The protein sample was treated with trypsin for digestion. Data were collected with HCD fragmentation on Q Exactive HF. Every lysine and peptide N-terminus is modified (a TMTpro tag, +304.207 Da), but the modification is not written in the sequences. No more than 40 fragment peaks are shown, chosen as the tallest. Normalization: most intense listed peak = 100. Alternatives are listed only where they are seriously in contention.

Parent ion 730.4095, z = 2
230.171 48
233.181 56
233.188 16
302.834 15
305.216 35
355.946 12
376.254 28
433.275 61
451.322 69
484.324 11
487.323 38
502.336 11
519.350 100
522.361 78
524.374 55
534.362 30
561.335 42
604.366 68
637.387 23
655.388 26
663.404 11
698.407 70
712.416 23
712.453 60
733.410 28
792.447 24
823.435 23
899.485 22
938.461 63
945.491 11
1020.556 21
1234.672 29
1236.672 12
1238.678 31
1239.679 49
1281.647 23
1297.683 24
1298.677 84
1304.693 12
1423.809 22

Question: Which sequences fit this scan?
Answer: QQFDDAK
Confidence: secure, 98%

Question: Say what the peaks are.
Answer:
522.361: y2
451.322: y1
938.461: b5
433.275: b1
561.335: b2
305.216: whole tag
637.387: y3
823.435: b4
899.485: y5

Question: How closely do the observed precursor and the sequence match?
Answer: Calculated m/z: 730.4055; error: +5.5 ppm.

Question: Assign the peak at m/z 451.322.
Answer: You are looking at y1 at m/z 451.322, which corresponds to the last residue (K), charge 1+.

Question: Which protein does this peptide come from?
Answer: PH-interacting protein (Phip, Q8VDD9), residues 1056 to 1062.

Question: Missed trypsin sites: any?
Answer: It has none.